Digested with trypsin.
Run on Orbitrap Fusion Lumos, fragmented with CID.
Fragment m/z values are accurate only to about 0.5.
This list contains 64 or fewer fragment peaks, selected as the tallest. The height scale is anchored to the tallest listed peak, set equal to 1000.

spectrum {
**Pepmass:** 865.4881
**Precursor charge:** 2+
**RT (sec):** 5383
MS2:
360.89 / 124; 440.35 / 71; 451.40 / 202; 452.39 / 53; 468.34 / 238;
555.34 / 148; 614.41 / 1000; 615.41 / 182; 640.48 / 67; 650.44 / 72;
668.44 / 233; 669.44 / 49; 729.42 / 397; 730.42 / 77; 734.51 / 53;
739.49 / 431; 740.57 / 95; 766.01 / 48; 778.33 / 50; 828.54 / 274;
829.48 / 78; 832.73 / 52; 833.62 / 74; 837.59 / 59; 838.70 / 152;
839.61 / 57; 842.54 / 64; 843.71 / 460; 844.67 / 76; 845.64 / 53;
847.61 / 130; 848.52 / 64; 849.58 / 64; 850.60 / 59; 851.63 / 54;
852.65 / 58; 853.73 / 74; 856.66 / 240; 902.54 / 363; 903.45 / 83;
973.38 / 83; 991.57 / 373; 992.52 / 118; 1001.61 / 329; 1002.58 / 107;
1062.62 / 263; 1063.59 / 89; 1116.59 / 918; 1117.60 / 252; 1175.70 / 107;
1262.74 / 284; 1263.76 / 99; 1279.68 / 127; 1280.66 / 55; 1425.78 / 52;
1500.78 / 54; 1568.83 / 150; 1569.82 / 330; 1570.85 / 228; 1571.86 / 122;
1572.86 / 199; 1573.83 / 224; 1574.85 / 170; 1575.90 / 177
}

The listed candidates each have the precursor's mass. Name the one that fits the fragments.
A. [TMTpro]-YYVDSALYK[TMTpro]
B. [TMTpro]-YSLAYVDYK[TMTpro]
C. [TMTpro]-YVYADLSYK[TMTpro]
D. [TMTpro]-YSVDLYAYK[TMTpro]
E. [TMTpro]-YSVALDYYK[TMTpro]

Answer B: [TMTpro]-YSLAYVDYK[TMTpro]. b and y ions with a match: 8 for A, 16 for B, 7 for C, 9 for D and 9 for E.

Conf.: confident
Identified fragments: a1 at 440.35, y1 at 451.40, y1 isotope at 452.39, b1 at 468.34, b2 at 555.34, y2 at 614.41, y2 isotope at 615.41, a3 at 640.48, b3-18 at 650.44, b3 at 668.44, b3 isotope at 669.44, y3 at 729.42, y3 isotope at 730.42, b4 at 739.49, b4 isotope at 740.57, y4 at 828.54, y4 isotope at 829.48, precursor-18(2+) at 856.66, b5 at 902.54, b5 isotope at 903.45, y5 at 991.57, y5 isotope at 992.52, b6 at 1001.61, b6 isotope at 1002.58, y6 at 1062.62, y6 isotope at 1063.59, b7 at 1116.59, b7 isotope at 1117.60, y7 at 1175.70, y8 at 1262.74, y8 isotope at 1263.76, b8 at 1279.68, b8 isotope at 1280.66